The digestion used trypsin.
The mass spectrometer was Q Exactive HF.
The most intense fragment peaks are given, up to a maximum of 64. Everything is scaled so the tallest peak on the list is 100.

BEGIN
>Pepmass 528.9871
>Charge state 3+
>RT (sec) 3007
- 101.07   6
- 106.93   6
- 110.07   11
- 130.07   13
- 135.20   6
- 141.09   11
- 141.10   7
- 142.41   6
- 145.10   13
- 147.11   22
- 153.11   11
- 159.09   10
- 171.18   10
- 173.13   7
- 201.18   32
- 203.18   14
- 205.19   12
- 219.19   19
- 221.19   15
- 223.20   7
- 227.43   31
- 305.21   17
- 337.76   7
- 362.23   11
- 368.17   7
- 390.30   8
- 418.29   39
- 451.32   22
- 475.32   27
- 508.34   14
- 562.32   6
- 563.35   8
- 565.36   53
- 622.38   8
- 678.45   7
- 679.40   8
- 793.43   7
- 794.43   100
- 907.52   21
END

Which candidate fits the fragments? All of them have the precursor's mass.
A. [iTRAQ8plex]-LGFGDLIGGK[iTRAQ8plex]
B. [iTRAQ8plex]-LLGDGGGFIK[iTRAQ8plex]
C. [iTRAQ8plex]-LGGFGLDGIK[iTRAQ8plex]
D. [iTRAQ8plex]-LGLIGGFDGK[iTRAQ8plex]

Answer: A, [iTRAQ8plex]-LGFGDLIGGK[iTRAQ8plex]. Matching the b and y ions to the spectrum gives 10 for A, 2 for B, 4 for C and 4 for D.

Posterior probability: 99%
Ions assigned:
305.21 → cleaved tag
390.30 → a1
418.29 → b1
451.32 → y1
475.32 → b2
508.34 → y2
565.36 → y3
622.38 → b3
678.45 → y4
679.40 → b4
794.43 → b5
907.52 → b6